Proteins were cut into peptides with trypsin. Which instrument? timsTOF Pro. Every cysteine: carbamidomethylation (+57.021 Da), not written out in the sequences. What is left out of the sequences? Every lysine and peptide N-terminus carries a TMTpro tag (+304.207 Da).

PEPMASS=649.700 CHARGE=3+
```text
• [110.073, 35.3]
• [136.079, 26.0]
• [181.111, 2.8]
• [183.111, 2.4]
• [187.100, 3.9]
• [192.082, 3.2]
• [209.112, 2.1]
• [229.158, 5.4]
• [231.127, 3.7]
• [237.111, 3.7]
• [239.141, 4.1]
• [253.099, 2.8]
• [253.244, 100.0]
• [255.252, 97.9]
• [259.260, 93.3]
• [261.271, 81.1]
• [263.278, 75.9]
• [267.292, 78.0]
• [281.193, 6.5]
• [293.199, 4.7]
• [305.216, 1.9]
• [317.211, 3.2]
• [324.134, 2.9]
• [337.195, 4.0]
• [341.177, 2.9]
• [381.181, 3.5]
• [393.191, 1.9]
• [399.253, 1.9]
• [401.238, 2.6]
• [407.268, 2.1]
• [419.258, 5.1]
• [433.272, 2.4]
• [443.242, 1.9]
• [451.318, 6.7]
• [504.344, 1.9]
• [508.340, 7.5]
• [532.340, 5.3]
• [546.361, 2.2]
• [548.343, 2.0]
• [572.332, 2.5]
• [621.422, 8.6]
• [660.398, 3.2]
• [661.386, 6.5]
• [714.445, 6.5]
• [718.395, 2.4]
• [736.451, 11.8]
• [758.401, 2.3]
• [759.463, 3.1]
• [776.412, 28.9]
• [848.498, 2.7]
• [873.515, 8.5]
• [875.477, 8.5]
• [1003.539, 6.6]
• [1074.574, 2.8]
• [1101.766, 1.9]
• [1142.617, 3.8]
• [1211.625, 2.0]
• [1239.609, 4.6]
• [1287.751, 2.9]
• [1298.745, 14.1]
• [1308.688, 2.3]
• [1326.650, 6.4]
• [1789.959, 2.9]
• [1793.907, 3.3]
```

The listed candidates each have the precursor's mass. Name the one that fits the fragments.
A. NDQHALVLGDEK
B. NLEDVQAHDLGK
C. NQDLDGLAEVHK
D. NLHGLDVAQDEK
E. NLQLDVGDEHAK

Final answer: B, NLEDVQAHDLGK. Matched b and y ion counts: 2 for A, 14 for B, 2 for C, 3 for D and 4 for E.

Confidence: very strong, 99%
Peak annotations: immonium H 110.073 | intact tag 305.216 | b1 419.258 | y1 451.318 | a2 504.344 | y2 508.340 | b2 532.340 | y3 621.422 | b3 661.386 | y4 736.451 | b4-H2O 758.401 | b4 776.412 | y5 873.515 | b5 875.477 | b6 1003.539 | b7 1074.574 | b8 1211.625 | b9 1326.650